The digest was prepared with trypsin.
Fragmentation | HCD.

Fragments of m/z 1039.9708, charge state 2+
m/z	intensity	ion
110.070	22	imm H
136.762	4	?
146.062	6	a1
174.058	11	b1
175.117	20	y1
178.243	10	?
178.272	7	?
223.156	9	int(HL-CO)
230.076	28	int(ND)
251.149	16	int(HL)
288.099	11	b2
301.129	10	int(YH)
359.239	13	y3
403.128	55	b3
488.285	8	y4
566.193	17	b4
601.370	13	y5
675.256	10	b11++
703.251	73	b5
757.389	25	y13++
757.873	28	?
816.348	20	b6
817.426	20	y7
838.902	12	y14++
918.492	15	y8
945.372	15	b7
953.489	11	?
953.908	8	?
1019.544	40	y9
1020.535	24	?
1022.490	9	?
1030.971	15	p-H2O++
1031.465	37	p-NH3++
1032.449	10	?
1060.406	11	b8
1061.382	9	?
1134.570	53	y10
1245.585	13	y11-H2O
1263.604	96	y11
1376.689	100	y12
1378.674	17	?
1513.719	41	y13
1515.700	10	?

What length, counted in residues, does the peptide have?
Residue count: 17.

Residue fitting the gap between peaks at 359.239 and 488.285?
A residue mass of 129.043, that of glutamate (E), matches the observed gap of 129.046.

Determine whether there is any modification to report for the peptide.
Yes, the peptide carries acetylation on the N-terminus.

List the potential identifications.
  [+42.0106]-MNDYHLEDTTSELEALR 0.99

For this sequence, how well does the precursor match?
The error is +0.4 ppm, given a calculated m/z of 1039.9704.

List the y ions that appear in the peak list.
y1, y3, y4, y5, y7, y8, y9, y10, y11, y12, y13 and y14.

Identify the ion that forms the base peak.
m/z 1376.689 corresponds to y12, i.e. the last 12 residues (LEDTTSELEALR), charge 1+.